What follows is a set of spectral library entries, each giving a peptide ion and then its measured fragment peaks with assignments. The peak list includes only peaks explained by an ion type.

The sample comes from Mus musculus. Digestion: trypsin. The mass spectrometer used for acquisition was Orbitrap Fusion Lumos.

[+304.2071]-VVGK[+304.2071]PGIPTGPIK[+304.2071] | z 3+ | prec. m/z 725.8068
• 155.081 / 42 int. PG
• 305.214 / 256 cleaved tag
• 376.287 / 114 a1
• 404.282 / 393 b1
• 451.319 / 482 y1
• 466.265 / 36 int. PGIPT
• 490.330 / 55 int. GK[+304.2071]
• 503.350 / 166 b2
• 560.374 / 86 b3
• 564.404 / 55 y2
• 589.397 / 62 int. VGK[+304.2071]
• 661.456 / 225 y3
• 718.477 / 313 y4
• 819.526 / 108 y5
• 898.568 / 61 y6-H2O
• 916.577 / 999 y6
• 964.679 / 91 a4
• 992.672 / 413 b4
• 1146.748 / 362 b6
• 1183.734 / 191 y9
• 1231.837 / 394 a7
• 1259.832 / 514 b7
Estimated confidence: near certain, 99%

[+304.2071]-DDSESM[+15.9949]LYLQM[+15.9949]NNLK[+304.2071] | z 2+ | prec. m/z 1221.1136
• 305.214 / 276 cleaved tag
• 420.241 / 344 b1
• 451.320 / 999 y1
• 535.268 / 537 b2
• 564.404 / 326 y2
• 622.301 / 163 b3
• 678.449 / 279 y3
• 723.348 / 132 a4
• 733.333 / 61 b4-H2O
• 751.342 / 384 b4
• 792.489 / 340 y4
• 810.378 / 121 a5
• 820.363 / 70 b5-H2O
• 838.375 / 335 b5
• 875.527 / 360 y5-CH4SO
• 921.411 / 319 b6-CH4SO
• 939.525 / 104 y5
• 967.393 / 77 b6-H2O
• 985.409 / 221 b6
• 1003.586 / 261 y6-CH4SO
• 1034.495 / 423 b7-CH4SO
• 1067.593 / 69 y6
• 1070.497 / 113 a7
• 1098.497 / 277 b7
• 1116.667 / 206 y7-CH4SO
• 1197.559 / 507 b8-CH4SO
• 1233.560 / 130 a8
• 1261.556 / 251 b8
• 1279.727 / 168 y8-CH4SO
• 1310.645 / 278 b9-CH4SO
• 1343.725 / 69 y8
• 1374.643 / 179 b9
• 1392.812 / 83 y9-CH4SO
• 1438.701 / 158 b10-CH4SO
• 1502.699 / 93 b10
• 1539.851 / 61 y10-CH4SO
Estimated confidence: near certain, 99%